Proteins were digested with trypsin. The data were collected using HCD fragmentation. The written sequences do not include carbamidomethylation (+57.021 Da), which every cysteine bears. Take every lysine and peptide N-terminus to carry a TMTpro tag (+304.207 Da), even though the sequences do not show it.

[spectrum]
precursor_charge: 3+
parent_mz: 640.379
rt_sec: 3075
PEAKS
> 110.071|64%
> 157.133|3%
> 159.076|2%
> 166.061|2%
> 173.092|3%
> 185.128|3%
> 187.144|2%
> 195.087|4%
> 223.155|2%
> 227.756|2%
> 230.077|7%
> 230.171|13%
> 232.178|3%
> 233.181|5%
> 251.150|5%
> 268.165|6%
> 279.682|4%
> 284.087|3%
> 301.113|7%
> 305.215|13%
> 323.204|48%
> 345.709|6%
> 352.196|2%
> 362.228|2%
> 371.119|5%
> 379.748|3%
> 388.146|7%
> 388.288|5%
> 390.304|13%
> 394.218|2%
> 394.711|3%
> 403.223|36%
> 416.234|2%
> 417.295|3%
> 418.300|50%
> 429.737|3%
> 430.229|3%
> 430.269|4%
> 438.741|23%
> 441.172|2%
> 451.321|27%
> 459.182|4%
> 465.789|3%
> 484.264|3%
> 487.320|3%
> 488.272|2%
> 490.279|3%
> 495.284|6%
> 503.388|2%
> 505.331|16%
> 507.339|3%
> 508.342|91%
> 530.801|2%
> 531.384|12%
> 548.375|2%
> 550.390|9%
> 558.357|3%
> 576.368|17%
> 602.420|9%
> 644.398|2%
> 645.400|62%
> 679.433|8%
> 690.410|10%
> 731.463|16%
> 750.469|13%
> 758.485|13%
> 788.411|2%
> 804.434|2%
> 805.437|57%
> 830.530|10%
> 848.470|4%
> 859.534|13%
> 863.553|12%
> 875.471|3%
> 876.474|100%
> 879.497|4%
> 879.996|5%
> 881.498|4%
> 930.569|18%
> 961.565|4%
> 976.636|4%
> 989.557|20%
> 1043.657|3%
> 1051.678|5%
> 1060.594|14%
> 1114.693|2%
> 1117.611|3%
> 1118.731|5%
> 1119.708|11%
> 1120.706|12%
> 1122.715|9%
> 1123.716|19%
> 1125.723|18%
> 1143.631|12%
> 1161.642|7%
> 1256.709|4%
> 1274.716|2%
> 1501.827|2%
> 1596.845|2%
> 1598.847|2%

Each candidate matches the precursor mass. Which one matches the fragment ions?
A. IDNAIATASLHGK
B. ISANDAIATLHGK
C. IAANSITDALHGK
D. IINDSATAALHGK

Choice B, ISANDAIATLHGK. b and y ions with a match: 10 for A, 23 for B, 10 for C and 11 for D.

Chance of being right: 0.99
Explained peaks: 110.071 [Imm-H], 157.133 [internal-AI-CO], 159.076 [internal-SA], 173.092 [internal-AT], 185.128 [internal-AI], 195.087 [internal-HG], 223.155 [internal-LH-CO], 230.077 [internal-ND], 251.150 [internal-LH], 301.113 [internal-AND], 305.215 [cleaved tag], 323.204 [y3++], 352.196 [internal-TLH], 379.748 [y4++], 388.146 [internal-SAND], 390.304 [a1], 418.300 [b1], 430.269 [y5++], 451.321 [y1], 465.789 [y6++], 487.320 [b2-H2O], 505.331 [b2], 508.342 [y2], 548.375 [a3], 558.357 [b3-H2O], 576.368 [b3], 645.400 [y3], 690.410 [b4], 758.485 [y4], 788.411 [b5-NH3], 805.437 [b5], 859.534 [y5], 876.474 [b6], 930.569 [y6], 961.565 [a7], 989.557 [b7], 1043.657 [y7], 1060.594 [b8], 1114.693 [y8], 1143.631 [b9-H2O], 1161.642 [b9], 1256.709 [b10-H2O], 1274.716 [b10], 1501.827 [y12]